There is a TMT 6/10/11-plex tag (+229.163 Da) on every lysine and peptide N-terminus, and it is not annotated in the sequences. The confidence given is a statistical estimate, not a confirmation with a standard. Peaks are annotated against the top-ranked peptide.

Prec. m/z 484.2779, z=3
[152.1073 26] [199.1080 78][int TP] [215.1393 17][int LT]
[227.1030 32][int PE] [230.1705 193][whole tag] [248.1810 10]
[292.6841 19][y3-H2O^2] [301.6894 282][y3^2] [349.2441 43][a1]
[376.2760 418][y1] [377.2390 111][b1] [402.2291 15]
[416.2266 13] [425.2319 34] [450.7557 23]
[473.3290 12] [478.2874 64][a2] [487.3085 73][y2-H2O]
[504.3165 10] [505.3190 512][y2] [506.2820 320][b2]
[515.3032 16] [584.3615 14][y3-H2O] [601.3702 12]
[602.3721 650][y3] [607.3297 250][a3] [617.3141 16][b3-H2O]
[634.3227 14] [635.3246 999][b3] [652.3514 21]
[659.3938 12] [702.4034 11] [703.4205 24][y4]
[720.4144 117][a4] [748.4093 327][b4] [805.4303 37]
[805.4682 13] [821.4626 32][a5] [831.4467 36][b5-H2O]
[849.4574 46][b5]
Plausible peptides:
#1 FEELTPEK | 99%
Modified residues: only the fixed ones
Molecular formula: C61[13C]8H109N11[15N]2O20
Theoretical neutral mass: 1449.8121 Da
Intensity explained: 94%
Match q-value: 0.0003
Observed mass: 1449.812 Da

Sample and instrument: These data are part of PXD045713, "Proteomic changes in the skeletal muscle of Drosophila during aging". The sample was prepared from Drosophila melanogaster. The sample: run type: fraction series; strain: w1118; material: thorax (skeletal muscle), male; mixed conditions: age 1 week and 8 weeks; fraction: 13. Enzymatic digestion was performed using trypsin. Mass spectrometer: Orbitrap Fusion. Fragmentation method: HCD.